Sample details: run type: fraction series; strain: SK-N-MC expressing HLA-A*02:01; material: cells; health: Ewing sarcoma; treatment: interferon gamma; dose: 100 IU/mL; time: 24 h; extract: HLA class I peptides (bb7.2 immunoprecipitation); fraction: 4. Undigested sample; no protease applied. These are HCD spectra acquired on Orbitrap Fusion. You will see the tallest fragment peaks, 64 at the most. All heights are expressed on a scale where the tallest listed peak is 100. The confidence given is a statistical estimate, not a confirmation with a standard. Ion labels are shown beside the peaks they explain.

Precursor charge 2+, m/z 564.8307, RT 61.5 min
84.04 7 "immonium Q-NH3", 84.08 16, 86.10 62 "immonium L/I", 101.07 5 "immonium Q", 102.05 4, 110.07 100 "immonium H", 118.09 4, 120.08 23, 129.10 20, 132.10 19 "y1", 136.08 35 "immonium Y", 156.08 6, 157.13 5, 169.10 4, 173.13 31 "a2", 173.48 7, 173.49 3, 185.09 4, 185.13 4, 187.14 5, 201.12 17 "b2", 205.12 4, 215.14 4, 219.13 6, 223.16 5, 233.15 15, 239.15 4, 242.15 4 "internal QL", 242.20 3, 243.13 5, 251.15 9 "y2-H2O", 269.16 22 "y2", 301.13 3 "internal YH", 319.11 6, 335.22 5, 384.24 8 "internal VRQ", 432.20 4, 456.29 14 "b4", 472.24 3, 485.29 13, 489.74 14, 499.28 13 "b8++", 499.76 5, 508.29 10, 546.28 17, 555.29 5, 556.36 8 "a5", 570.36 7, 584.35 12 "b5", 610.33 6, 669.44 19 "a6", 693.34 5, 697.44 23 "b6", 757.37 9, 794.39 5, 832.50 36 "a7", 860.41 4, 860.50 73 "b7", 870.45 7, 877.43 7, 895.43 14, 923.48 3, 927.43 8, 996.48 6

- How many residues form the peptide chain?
  Residue count: 9.

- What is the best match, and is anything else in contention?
  SLVRQLYHL, high

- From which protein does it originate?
  ATP-dependent RNA helicase A (DHX9, Q08211), residues 245 to 253.